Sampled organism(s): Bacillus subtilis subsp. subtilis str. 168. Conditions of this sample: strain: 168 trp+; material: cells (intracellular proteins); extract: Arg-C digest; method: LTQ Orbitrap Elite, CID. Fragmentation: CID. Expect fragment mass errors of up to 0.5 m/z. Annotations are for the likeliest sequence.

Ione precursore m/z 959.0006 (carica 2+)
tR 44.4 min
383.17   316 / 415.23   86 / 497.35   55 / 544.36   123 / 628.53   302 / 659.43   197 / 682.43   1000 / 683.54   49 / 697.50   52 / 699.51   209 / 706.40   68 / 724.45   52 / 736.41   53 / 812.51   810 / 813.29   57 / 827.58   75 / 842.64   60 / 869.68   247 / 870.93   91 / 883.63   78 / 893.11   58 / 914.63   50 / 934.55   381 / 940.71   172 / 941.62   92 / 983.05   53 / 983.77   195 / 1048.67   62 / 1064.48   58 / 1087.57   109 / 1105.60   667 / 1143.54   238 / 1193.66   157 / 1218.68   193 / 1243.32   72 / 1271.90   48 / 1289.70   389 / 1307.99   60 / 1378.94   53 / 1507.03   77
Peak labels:
- 724.45: y7
- 934.55: y9 +PL
- 1048.67: y10 +N
- 1105.60: y11 +G
- 1218.68: y12 +I
- 1289.70: y13 +A
- 628.53: b6
- 699.51: b7 +A
- 812.51: b8 +I
- 869.68: b9 +G
- 983.77: b10 +N
- 1193.66: b12 +PL
- 1378.94: b14 +GQ
- 1507.03: b15 +Q
- 827.58: b16^2 +F
- 706.40: y7-H2O
- 1087.57: y11-H2O
- 1271.90: y13-H2O
- 497.35: b5-H2O
- 682.43: b7-NH3
- 870.93: b17^2 or y17-H2O^2
- 683.54: b7-NH3+i
Best match: TGEKVIAIGNPLGQQFSGT (99%)
Modified residues: none
Monoisotopic mass: 1916.0003 Da
Precursor mass error: -7.1 ppm
Bonds covered: 9 of 18
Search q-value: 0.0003
Stretches of unproven order: T1-I6, P11-L12, G13-Q14, S17-T19